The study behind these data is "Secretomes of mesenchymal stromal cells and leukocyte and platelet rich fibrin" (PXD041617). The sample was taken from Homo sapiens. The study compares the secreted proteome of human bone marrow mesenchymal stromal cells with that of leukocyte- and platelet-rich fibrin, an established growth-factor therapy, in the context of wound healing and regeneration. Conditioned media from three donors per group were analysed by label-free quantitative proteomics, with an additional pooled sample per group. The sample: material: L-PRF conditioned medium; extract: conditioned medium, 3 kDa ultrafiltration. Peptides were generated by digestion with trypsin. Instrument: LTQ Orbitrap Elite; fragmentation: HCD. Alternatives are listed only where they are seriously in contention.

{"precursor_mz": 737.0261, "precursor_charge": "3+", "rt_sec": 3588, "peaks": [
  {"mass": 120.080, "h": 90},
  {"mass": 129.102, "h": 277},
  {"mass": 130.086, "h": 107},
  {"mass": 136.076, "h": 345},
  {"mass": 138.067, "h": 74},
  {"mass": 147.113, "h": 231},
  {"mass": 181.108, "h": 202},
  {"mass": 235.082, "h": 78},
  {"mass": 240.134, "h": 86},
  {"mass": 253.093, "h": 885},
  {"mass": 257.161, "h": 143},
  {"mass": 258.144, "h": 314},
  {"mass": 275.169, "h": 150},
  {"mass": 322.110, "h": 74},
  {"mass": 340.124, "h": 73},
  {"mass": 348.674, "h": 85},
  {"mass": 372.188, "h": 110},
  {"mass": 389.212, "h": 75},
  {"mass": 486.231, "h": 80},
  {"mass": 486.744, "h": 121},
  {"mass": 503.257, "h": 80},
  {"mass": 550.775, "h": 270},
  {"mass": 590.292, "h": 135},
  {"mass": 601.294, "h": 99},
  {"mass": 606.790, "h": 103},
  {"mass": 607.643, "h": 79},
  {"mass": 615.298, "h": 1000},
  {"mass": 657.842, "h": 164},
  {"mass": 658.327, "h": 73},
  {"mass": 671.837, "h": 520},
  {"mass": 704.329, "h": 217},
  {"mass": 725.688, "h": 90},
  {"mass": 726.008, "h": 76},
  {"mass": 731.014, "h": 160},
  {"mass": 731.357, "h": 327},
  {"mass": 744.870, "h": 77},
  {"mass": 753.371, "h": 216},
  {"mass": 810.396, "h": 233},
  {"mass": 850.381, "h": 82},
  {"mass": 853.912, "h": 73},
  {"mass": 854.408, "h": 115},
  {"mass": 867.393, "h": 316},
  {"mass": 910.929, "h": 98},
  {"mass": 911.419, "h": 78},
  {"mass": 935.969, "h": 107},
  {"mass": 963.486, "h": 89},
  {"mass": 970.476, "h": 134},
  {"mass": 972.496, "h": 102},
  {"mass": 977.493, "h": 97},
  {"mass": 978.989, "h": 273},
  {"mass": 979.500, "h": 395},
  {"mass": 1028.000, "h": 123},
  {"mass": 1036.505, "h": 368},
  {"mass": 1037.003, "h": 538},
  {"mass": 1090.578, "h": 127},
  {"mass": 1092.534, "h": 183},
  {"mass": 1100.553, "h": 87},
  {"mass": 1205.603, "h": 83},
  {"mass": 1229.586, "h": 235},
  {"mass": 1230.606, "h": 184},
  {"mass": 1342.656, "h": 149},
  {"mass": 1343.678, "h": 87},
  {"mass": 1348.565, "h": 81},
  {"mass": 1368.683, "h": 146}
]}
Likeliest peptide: HDSSIRYLQEIYNSNNQK
Confidence in the match: 0.99
Mods: none
Explained intensity: 80%
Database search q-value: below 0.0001
From protein: Fibrinogen gamma chain (FGG, P02679)
Location: 129-146
Protein's organism: Homo sapiens
Cleavage: one end was not made by the enzyme
Residues whose order the peaks leave open: S4-R6, Y7-L8
Explained peaks: 129.102 = y1-H2O | 130.086 = y1-NH3 | 136.076 = Y immonium | 147.113 = y1 | 235.082 = b2-H2O | 253.093 = b2 | 257.161 = y2-H2O | 258.144 = y2-NH3 | 275.169 = y2 | 322.110 = b3-H2O | 340.124 = b3 | 348.674 = b6^2+ | 372.188 = y3-NH3 | 389.212 = y3 | 486.231 = y4-NH3 | 486.744 = b8^2+ | 503.257 = y4 | 550.775 = b9^2+ | 590.292 = y5 | 606.790 = b10-NH3^2+ | 615.298 = b10^2+ | 671.837 = b11^2+ | 704.329 = y6 | 731.014 = p-H2O^3+ | 731.357 = p-NH3^3+ | 744.870 = b12-NH3^2+ | 753.371 = b12^2+ | 810.396 = b13^2+ | 853.912 = b14^2+ | 854.408 = b14^2+ isotope | 867.393 = y7 | 910.929 = b15^2+ | 970.476 = y16-NH3^2+ | 972.496 = b8 | 978.989 = y16^2+ | 979.500 = y16^2+ isotope | 1028.000 = y17-NH3^2+ | 1036.505 = y17^2+ | 1037.003 = y17^2+ isotope | 1100.553 = b9 | 1229.586 = b10 | 1342.656 = b11